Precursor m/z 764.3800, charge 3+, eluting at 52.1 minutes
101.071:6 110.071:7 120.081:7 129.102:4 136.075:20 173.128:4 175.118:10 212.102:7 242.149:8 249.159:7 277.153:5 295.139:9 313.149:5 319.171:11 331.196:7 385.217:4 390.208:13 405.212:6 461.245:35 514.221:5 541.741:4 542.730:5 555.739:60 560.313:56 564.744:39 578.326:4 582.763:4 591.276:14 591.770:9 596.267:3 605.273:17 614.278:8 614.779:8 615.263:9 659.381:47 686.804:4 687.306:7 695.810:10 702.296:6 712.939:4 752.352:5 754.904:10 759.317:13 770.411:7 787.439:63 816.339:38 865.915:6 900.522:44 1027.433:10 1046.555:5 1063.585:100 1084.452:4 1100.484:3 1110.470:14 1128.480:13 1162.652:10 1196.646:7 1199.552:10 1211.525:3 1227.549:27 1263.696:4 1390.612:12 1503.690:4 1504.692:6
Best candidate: RGPSGC(+57.02)SGGPNTVYLQVVAAGSR picked at isotope +1
Assignment confidence: 90%
Mods: carbamidomethylation on C6 | Chemical formula: C95H156N32O32S | Calculated mass: 2289.1284 Da | Explained intensity: 89% | Cleavages seen: 15 of 22 | Protein's organism: Homo sapiens | Measured neutral mass: 2290.118 Da (M+1 peak)
Peak assignments:
101.071  immonium Q
136.075  immonium Y
175.118  y(1)
212.102  PN internal
242.149  LQ internal
249.159  YL-CO internal
277.153  YL internal
295.139  PNT-H2O internal
313.149  PNT internal
319.171  y(3)
385.217  y(8)-H2O 2+
390.208  y(4)
405.212  YLQ internal
461.245  y(5)
514.221  b(11) 2+
555.739  b(12)-H2O 2+
560.313  y(6)
564.744  b(12) 2+
605.273  b(13)-H2O 2+
614.278  b(13) 2+
614.779  b(13) 2+ M+1
615.263  b(6)
659.381  y(7)
686.804  b(14)-H2O 2+
687.306  b(14)-H2O 2+ M+1
695.810  b(14) 2+
702.296  b(7)
752.352  b(15) 2+
759.317  b(8)
770.411  y(8)-NH3
787.439  y(8)
816.339  b(9)
865.915  b(17) 2+
900.522  y(9)
1027.433  b(11)
1046.555  y(10)-NH3
1063.585  y(10)
1100.484  a(12)
1110.470  b(12)-H2O
1128.480  b(12)
1162.652  y(11)
1199.552  a(13)
1227.549  b(13)
1263.696  y(12)
1390.612  b(14)
1503.690  b(15)
1504.692  b(15) M+1

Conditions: Taxon: Homo sapiens. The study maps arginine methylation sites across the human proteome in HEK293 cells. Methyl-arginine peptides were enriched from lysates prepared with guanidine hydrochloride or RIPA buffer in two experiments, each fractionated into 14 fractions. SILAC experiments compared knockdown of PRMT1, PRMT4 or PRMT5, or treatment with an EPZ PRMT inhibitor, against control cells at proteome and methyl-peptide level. Sample conditions: strain: HEK293; material: cells; method: SILAC labelling; fraction: 14. The protease here was trypsin. The method of fragmentation was HCD.